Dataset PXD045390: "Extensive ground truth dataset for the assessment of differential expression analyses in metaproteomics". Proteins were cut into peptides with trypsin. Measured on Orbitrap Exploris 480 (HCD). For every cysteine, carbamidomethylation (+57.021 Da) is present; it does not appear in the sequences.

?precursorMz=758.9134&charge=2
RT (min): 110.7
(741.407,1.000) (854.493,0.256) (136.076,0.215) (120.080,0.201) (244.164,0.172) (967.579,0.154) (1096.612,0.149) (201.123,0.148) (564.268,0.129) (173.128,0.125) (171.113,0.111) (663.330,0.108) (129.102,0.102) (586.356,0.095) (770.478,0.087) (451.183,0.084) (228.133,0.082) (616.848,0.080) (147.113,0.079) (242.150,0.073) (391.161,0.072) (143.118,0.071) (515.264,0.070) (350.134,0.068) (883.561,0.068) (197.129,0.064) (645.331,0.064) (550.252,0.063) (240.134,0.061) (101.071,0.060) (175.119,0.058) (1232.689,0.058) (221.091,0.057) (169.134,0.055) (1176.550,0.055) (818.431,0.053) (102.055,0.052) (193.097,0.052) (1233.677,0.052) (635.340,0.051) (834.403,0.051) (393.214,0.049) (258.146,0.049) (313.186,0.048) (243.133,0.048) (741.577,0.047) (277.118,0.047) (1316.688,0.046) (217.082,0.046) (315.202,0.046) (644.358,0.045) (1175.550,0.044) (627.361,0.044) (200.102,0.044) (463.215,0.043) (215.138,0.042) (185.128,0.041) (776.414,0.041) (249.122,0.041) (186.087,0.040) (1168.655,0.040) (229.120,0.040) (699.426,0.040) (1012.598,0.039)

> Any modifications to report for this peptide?
Modifications to report: none.

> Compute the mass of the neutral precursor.
1515.812 Da, calculated as (m/z − 1.00728) × 2.

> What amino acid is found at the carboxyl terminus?
R, arginine.

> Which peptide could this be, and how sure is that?
VTGYEIIPPAMLGR, 99%

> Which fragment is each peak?
102.055: imm E, 136.076: imm Y, 143.118: internal LG-CO, 171.113: internal LG, 173.128: a2, 175.119: y1, 193.097: internal GY-CO, 201.123: b2, 215.138: internal EI-CO, 221.091: internal GY, 240.134: b3-H2O, 243.133: internal EI, 258.146: b3, 350.134: internal GYE, 451.183: internal TGYE, 463.215: internal GYEI, 550.252: b5, 635.340: a6, 644.358: y6, 645.331: b6-H2O, 663.330: b6, 741.407: y7, 776.414: b7, 854.493: y8, 967.579: y9, 1096.612: y10, 1316.688: y12